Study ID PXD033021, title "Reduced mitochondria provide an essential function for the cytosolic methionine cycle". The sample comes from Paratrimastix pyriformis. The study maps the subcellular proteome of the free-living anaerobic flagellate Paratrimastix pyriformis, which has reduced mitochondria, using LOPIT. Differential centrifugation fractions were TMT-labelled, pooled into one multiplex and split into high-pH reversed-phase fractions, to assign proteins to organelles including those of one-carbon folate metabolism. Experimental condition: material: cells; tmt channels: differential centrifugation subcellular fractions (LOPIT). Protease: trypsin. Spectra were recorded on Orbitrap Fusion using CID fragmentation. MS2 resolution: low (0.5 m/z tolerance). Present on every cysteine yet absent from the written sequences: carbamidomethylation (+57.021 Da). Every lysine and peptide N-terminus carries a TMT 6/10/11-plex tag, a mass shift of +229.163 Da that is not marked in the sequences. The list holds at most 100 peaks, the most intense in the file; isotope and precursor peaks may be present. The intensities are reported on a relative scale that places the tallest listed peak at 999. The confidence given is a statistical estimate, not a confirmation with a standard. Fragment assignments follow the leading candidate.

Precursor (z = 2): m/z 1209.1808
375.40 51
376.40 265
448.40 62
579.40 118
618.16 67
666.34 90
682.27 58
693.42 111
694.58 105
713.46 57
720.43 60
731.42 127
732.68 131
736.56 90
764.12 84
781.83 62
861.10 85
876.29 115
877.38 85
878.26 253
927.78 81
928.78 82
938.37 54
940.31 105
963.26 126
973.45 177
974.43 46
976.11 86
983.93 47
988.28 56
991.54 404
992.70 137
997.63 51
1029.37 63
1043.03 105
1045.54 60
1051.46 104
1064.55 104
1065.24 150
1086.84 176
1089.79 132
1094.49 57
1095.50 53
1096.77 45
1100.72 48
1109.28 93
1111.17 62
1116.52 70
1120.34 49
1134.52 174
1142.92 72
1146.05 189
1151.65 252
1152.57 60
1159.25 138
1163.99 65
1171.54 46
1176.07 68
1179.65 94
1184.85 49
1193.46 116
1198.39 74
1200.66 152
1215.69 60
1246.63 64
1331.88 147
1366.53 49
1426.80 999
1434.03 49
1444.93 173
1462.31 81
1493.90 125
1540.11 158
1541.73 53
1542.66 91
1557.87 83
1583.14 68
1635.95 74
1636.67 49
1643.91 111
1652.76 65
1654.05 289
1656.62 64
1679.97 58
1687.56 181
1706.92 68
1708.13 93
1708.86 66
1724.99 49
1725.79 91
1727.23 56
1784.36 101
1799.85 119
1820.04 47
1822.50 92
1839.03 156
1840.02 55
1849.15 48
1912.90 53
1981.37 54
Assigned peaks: 376.40 (y1) | 731.42 (y4) | 1086.84 (y7) | 1215.69 (y8) | 1426.80 (y10) | 1540.11 (y11) | 1654.05 (y12) | 1724.99 (y13) | 1839.03 (y14) | 448.40 (b2) | 579.40 (b3) | 693.42 (b4) | 878.26 (b6) | 991.54 (b7) | 1331.88 (b10) | 1444.93 (b11) | 1557.87 (b12) | 1799.85 (b14) | 1912.90 (b15) | 713.46 (y4-H2O) | 1635.95 (y12-H2O) | 1706.92 (y13-H2O) | 736.56 (a5) | 973.45 (b7-H2O or y6) | 992.70 (b7 isotope) | 1840.02 (y14 isotope)
Shortlist: {"AFMNANLPNELIELLEK": "firm, 99%"}
PTMs: only the fixed ones | Molecular formula: C104[13C]8H183N23[15N]2O31S | Theoretical neutral mass: 2416.3442 Da | Error: +1.2 ppm | Share of listed intensity explained: 42% | Backbone bonds with an ion: 14 of 16 | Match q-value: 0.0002 | Protein: Clathrin heavy chain (PAPYR_10260, A0ABQ8U846) | Protein positions: 988-1004